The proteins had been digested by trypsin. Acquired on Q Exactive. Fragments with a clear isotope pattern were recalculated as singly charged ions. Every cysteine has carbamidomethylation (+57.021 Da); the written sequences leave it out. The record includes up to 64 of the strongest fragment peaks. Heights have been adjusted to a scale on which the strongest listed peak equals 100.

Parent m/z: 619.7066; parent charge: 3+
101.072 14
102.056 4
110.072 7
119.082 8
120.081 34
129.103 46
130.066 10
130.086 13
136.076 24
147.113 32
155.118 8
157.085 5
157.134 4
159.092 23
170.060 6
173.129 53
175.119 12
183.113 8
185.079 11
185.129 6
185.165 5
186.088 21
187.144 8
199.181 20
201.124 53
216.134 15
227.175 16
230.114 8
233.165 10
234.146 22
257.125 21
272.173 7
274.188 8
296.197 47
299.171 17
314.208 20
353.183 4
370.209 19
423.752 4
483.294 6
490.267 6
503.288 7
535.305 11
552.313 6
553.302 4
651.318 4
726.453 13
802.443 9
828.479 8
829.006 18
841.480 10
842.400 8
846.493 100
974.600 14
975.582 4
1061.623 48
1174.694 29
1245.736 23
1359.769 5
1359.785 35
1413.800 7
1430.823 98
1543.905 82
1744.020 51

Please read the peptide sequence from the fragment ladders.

Precursor m/z 619.7066 at 3+ works out to 1856.098 Da neutral mass.

y series, read from the C-terminus, beginning at water plus a proton (19.018):
y1 147.113: +128.095 = K
y2 234.146: +87.033 = S
y? 535.305: +301.159 = an unread stretch
y? 846.493: +311.188 = an unread stretch
y? 974.600: +128.107 = K
y? 1061.623: +87.023 = S
y? 1174.694: +113.071 = L/I
y? 1245.736: +71.042 = A
y? 1359.785: +114.049 = N
y? 1430.823: +71.038 = A
y? 1543.905: +113.082 = L/I
y? 1744.020: +200.115 = a gap that may be L/I + S, or T + V (this step gives no order)
From: last y ion; to: whole peptide (MH+); difference: 113.09 = L/I

b ions read from the N-terminal end; the starting point is a proton (1.007):
b2 201.124: +200.117 = a gap that may be L/I + S, or T + V (this step gives no order)
b3 314.208: +113.084 = L/I

Between the cleavages of b 201.124 and y 1744.020, by the precursor mass: 87.03 = S

These singly charged ions give only part of the sequence: LSLLANALSK<311.188><301.159>SK. Mass does not tell L from I, so L stands for either.

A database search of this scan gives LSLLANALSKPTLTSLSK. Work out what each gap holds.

311.188 = PTL (calculated 311.185)
301.159 = TSL (calculated 301.164)
The whole peptide comes to 1856.098 Da, against 1856.098 measured.

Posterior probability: 99%
Peak labels:
y1-H2O	129.103
y1-NH3	130.086
y1	147.113
internal LA-CO	157.134
a2	173.129
b2-H2O	183.113
internal LA	185.129
internal AN	186.088
internal LL-CO	199.181
b2	201.124
y2-H2O	216.134
internal LL	227.175
y2	234.146
internal ANA	257.125
b3-H2O	296.197
internal LAN	299.171
b3	314.208
internal LANA	370.209
y8 2+	423.752
y5	535.305
y8-H2O	828.479
y16 2+	829.006
y8	846.493
y9	974.600
y10	1061.623
y11	1174.694
y12	1245.736
y13	1359.785
y14-NH3	1413.800
y14	1430.823
y15	1543.905
y17	1744.020